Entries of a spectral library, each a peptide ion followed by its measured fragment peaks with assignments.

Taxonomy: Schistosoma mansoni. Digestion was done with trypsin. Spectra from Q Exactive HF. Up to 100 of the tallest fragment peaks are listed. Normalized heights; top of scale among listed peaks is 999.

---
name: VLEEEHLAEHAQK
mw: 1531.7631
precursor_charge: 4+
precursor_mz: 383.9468
ions:
  110.070: 999  # imm(H)
  120.081: 239
  129.065: 45
  129.102: 548  # y1-H2O
  130.086: 226  # y1-NH3
  136.075: 212
  143.118: 60
  147.112: 296  # y1
  154.097: 43
  155.117: 79
  156.076: 40
  175.119: 116
  177.101: 39
  185.164: 336  # a2
  195.076: 42
  197.128: 36
  200.139: 226
  201.123: 32
  207.112: 159
  209.103: 48
  213.087: 42
  213.159: 45  # b2
  215.138: 249
  221.102: 99
  223.154: 48
  225.097: 88
  231.098: 58
  232.140: 50
  240.134: 59
  241.082: 93
  243.134: 45
  244.165: 58
  249.098: 140
  251.150: 100
  253.093: 119
  257.161: 107  # y2-H2O
  258.144: 196  # y2-NH3
  259.092: 34
  266.160: 56
  267.108: 161
  268.201: 83
  271.015: 119
  275.171: 80  # y2
  284.171: 213
  289.931: 62
  296.196: 42
  310.176: 50
  311.172: 32
  319.151: 34
  331.208: 119
  333.202: 43
  338.146: 150  # internal AEH
  341.217: 213
  346.208: 209  # y3
  354.176: 51
  363.201: 41
  378.141: 99  # internal EEH-H2O
  380.193: 60  # internal EHL
  381.213: 156
  396.150: 86  # internal EEH
  399.528: 88
  409.181: 32  # internal AEHA
  436.252: 43
  451.230: 65  # internal EHLA
  454.266: 379
  479.189: 103
  483.269: 186  # y4
  489.174: 31
  494.272: 41
  495.295: 38
  507.183: 235
  509.235: 50  # internal EEHL
  525.195: 67  # internal EEEH
  525.311: 34
  532.308: 98
  537.240: 37
  540.287: 319
  548.350: 40
  562.261: 32
  568.347: 37
  569.304: 61
  586.368: 38
  592.273: 36
  608.314: 45
  612.310: 45  # y5
  620.268: 160
  626.326: 186
  638.274: 51
  659.327: 34
  665.396: 41
  683.346: 285  # y6
  691.301: 127
  697.363: 42
  709.313: 59
  796.429: 317  # y7
  820.350: 221
  838.351: 64
  1075.428: 48
  1195.564: 347
  1530.213: 60
Est. probability: 0.99

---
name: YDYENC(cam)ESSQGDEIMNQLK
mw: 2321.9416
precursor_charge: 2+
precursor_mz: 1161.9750
ions:
  172.024: 73
  175.118: 246
  179.646: 76
  198.129: 763
  200.180: 116
  210.592: 90
  227.398: 79
  233.092: 82
  243.109: 117  # internal NQ
  251.102: 187  # a2
  252.690: 89
  260.196: 93  # y2
  275.081: 150  # internal NC(cam)
  279.097: 241  # b2
  293.113: 259  # internal YE
  298.212: 87
  352.572: 91
  358.353: 98
  363.172: 93
  402.823: 103
  402.850: 160
  404.123: 101  # internal ENC(cam)
  447.228: 107
  451.228: 790
  485.273: 133  # y4-NH3
  502.297: 564  # y4
  529.200: 131
  571.205: 183  # b4
  633.337: 999  # y5
  678.100: 124
  685.250: 147  # b5
  746.425: 243  # y6
  875.462: 255  # y7
  1032.356: 157
  1047.513: 940  # y9
  1082.666: 146
  1120.920: 150
  1158.542: 261  # y10-NH3
  1262.599: 885  # y11
  1349.623: 824  # y12
  1478.659: 209  # y13
  1610.429: 274
  1611.280: 411
  2280.853: 301
Est. probability: 0.99